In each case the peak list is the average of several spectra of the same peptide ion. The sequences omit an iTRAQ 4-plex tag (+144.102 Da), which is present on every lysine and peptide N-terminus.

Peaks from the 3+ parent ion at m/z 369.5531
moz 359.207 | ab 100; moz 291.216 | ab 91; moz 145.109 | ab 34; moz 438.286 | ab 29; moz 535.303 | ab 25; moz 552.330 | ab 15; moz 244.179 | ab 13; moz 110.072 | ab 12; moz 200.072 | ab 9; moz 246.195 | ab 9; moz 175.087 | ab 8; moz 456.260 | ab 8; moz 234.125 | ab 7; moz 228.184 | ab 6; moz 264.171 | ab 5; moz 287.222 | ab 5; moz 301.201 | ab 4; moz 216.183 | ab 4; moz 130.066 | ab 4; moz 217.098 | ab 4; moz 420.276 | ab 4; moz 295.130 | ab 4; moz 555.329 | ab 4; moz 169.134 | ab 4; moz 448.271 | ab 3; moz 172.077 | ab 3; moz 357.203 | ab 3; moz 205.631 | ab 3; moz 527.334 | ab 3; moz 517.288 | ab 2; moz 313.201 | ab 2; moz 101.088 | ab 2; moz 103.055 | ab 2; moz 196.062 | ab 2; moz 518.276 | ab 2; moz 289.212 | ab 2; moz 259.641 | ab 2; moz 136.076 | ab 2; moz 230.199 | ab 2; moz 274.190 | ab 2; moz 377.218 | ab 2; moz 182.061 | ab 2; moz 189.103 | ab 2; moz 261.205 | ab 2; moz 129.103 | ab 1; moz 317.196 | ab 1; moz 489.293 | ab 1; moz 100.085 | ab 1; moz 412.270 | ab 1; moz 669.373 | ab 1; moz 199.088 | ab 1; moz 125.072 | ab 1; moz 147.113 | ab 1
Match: VDPVNFK, probability 0.99
Molecular formula: C46[13C]6H83N11[15N]2O13
Theoretical neutral mass: 1105.6375 Da
Share of listed intensity explained: 72%
Cleavages seen: 6 of 6
Order not shown by the fragments: none
Peak annotations:
359.207	b_2
291.216	y_1
145.109	tag ion
438.286	y_2
535.303	y_3-NH3
552.330	y_3
244.179	b_1
456.260	b_3
216.183	a_1
420.276	y_2-H2O
555.329	b_4
527.334	a_4
274.190	y_1-NH3
669.373	b_5

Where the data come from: Material from Plasmodium falciparum was analysed. Acquired with HCD fragmentation.